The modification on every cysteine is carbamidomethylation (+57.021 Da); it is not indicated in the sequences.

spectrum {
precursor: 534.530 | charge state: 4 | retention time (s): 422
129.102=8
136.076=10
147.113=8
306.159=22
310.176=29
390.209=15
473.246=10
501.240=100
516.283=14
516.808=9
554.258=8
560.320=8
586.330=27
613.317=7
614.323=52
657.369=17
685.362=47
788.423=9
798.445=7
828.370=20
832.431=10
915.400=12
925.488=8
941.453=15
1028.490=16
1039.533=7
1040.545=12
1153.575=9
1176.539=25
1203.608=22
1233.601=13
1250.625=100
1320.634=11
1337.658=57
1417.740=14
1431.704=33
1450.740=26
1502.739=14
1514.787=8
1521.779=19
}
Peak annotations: 147.113 y1 +K | 310.176 y2 +Y | 560.320 y4 +HI | 788.423 y6 +EV | 925.488 y7 +H | 1039.533 y8 +N | 1153.575 y9 +N | 1250.625 y10 +P | 1337.658 y11 +S | 1450.740 y12 +L | 1521.779 y13 +A | 501.240 b4 | 614.323 b5 +I | 685.362 b6 +A | 798.445 b7 +L | 129.102 y1-18 | 1233.601 y10-17 | 1320.634 y11-17 | 473.246 a4 | 586.330 a5 | 657.369 a6 | 136.076 imm Y
Top hit: DRTQIALSPNNHEVHIYK (0.99)
Elemental formula: C93H147N29O29
Share of listed intensity explained: 68%
Measured neutral mass: 2134.091 Da

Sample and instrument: Cleaved with trypsin. Run on Orbitrap Fusion Lumos.